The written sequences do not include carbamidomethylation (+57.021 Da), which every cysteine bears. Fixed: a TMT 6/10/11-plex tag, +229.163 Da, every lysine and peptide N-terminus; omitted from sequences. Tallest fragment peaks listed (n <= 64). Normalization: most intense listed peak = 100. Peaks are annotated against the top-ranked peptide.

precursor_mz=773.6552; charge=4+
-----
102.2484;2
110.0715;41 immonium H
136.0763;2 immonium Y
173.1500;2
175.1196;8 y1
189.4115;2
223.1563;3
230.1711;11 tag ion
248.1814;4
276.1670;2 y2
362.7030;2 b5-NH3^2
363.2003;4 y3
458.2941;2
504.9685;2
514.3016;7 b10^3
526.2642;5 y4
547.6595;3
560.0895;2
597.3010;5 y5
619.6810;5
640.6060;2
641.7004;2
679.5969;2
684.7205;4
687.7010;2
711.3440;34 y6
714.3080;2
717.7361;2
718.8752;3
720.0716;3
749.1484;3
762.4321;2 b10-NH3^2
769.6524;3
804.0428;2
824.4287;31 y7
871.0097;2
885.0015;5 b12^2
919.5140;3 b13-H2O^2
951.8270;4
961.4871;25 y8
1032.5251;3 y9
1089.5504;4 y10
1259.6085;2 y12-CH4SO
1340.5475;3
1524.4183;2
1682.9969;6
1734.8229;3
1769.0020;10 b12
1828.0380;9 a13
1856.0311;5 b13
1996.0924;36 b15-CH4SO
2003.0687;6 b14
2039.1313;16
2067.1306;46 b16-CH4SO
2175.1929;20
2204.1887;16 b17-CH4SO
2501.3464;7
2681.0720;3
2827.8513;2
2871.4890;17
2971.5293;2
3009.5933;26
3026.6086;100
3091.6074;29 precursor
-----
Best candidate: NRPGSALEKEVESM(ox)GAHLNAYSTR
Posterior probability: 99%
Mods: oxidation on M14
Molecular formula: C125[13C]8H217N37[15N]2O43S
Precursor error: -0.2 ppm
Intensity explained: 57%
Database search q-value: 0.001
Protein: Cytochrome b-c1 complex subunit 1, mitochondrial (UQCRC1, P31930)
Location: 103-126
Taxon: Homo sapiens
Observed mass: 3090.592 Da

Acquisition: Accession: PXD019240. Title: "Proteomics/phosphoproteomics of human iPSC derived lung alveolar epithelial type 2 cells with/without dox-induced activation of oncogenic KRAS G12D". The analysed material came from Homo sapiens. Sample details: strain: iPSC line with NKX2-1 GFP and SFTPC tdTomato reporters; material: iPSC-derived alveolar epithelial type 2 cells; genotype: doxycycline-inducible KRAS G12D in AAVS1; extract: whole proteome; tmt mix: doxycycline vs vehicle. Digestion: trypsin. The data come from Q Exactive HF-X. Where isotope peaks gave a fragment's charge, it was converted to its singly charged m/z.